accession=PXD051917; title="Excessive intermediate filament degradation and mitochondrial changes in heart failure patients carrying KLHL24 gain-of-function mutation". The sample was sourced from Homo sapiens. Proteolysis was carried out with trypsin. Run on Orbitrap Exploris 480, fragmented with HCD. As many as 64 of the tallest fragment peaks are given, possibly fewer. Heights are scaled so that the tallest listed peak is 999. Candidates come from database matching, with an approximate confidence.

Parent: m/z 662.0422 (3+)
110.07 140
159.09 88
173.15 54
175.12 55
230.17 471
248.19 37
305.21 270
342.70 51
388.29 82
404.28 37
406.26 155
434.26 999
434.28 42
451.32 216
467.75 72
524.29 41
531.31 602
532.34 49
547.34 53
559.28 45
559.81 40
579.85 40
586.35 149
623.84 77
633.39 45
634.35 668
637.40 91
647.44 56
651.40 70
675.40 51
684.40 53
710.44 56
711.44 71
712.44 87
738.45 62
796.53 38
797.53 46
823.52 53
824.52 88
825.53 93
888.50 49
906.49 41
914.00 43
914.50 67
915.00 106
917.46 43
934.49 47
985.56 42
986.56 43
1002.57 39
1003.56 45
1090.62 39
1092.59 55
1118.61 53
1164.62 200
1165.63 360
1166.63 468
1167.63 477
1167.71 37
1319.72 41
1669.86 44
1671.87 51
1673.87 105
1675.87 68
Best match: (tmtpro)-TRNEELAQTWK(tmtpro)
Chance of being right: 90%
Modified residues: a TMTpro tag on the N-terminus and a TMTpro tag on K11
Monoisotopic mass: 1983.1035 Da
Precursor error: +0.7 ppm
Intensity explained: 17%
Species: Homo sapiens
Identified fragments:
305.21  cleaved tag
451.32  y1
406.26  b1
637.40  y2
159.09  imm. W
623.84  b8++
467.75  b5++
738.45  y3
1118.61  b7
934.49  b5
917.46  b5-NH3
906.49  a5
524.29  b6++
559.81  b7++
1090.62  a7